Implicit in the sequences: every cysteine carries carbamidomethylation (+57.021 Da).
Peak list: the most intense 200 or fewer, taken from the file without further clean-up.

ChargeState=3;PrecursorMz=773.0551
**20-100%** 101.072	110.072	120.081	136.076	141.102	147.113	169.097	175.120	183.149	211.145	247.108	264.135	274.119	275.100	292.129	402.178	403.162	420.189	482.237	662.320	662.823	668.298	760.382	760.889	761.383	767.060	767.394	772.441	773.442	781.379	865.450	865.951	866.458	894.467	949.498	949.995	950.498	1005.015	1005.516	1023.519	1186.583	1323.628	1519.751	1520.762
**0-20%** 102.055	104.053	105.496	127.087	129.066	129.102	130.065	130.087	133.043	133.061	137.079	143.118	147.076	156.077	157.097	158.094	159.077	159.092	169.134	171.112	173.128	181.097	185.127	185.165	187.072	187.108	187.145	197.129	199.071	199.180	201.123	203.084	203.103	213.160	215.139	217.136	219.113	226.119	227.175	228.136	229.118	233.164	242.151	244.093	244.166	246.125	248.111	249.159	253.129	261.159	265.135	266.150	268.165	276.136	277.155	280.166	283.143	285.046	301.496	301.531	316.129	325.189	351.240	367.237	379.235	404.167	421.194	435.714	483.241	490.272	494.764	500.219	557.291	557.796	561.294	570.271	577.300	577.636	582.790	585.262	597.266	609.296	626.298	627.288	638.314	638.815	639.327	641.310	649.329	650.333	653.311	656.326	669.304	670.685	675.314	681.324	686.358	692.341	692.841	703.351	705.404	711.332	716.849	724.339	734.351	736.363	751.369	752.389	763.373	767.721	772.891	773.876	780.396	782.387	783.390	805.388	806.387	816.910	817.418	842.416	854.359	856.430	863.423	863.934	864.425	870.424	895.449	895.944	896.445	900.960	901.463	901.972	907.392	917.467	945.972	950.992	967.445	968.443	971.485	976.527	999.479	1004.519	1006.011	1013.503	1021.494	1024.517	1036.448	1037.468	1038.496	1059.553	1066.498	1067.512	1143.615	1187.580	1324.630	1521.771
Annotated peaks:
| m/z | ion |
|---|---|
| 101.072 | a1 |
| 102.055 | E immonium |
| 110.072 | H immonium |
| 136.076 | Y immonium |
| 137.079 | Y immonium isotope |
| 141.102 | internal PA-CO |
| 158.094 | y1-NH3 |
| 159.077 | internal AD-CO |
| 169.097 | internal PA |
| 169.134 | internal PV-CO |
| 175.120 | y1 |
| 183.149 | internal PL-CO |
| 185.127 | internal LA |
| 187.072 | internal AD |
| 197.129 | internal PV |
| 199.180 | internal LL-CO |
| 211.145 | internal PL |
| 226.119 | internal QP |
| 227.175 | internal LL |
| 244.093 | internal ADG |
| 264.135 | a2 |
| 265.135 | a2 isotope |
| 266.150 | internal PAP |
| 274.119 | b2-H2O |
| 275.100 | b2-NH3 |
| 292.129 | b2 |
| 379.235 | internal PAPL |
| 402.178 | b3-H2O |
| 403.162 | b3-NH3 |
| 404.167 | b3-NH3 isotope |
| 420.189 | b3 |
| 421.194 | b3 isotope |
| 482.237 | y4 |
| 483.241 | y4 isotope |
| 500.219 | b4-NH3 |
| 557.291 | b10-H2O++ |
| 557.796 | b10-H2O++ isotope |
| 570.271 | b5-H2O |
| 597.266 | y5 |
| 626.298 | internal PVHYE |
| 639.327 | b11-NH3++ |
| 653.311 | y11-H2O++ |
| 662.320 | y11++ |
| 662.823 | y11++ isotope |
| 668.298 | y6 |
| 669.304 | y6 isotope |
| 703.351 | b12-H2O++ |
| 751.369 | y13-H2O++ |
| 760.382 | y13++ |
| 760.889 | y13++ isotope |
| 763.373 | y7-H2O |
| 767.060 | precursor-H2O+++ |
| 767.394 | precursor-NH3+++ |
| 767.721 | precursor-NH3+++ isotope |
| 780.396 | b7-H2O |
| 781.379 | y7 |
| 782.387 | y7 isotope |
| 783.390 | y7 2nd isotope |
| 816.910 | y14++ |
| 817.418 | y14++ isotope |
| 856.430 | y15-H2O++ |
| 865.450 | y15++ |
| 865.951 | y15++ isotope |
| 866.458 | y15++ 2nd isotope |
| 894.467 | y8 |
| 900.960 | y16++ |
| 901.463 | y16++ isotope |
| 901.972 | y16++ 2nd isotope |
| 949.498 | y17++ |
| 949.995 | y17++ isotope |
| 950.498 | y17++ 2nd isotope |
| 950.992 | y17++ 3rd isotope |
| 976.527 | b9-H2O |
| 1004.519 | y18-H2O++ |
| 1005.015 | y18-NH3++ |
| 1005.516 | y18-NH3++ isotope |
| 1006.011 | y18-NH3++ 2nd isotope |
| 1023.519 | y9 |
| 1024.517 | y9 isotope |
| 1186.583 | y10 |
| 1187.580 | y10 isotope |
| 1323.628 | y11 |
| 1324.630 | y11 isotope |
| 1519.751 | y13 |
| 1520.762 | y13 isotope |
| 1521.771 | y13 2nd isotope |
Candidates:
  QYQPAPLPVHYELLADGYSR (99%)
Mods: none | Formula: C107H157N27O31 | Intensity explained: 66% | Cleavages seen: 15 of 19 | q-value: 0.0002 | Taxon: Gallus gallus | Precursor neutral mass: 2316.143 Da | Stretches of unproven order: Q1-Y2, P8-V9, G17-S19

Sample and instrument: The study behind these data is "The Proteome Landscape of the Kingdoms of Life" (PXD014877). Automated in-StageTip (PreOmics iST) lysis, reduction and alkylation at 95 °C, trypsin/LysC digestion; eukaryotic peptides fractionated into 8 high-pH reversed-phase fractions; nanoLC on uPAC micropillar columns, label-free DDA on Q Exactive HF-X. Experimental condition: organism: Gallus gallus; fraction: high-pH fraction 7. enzyme=trypsin. Fragmentation was done with HCD.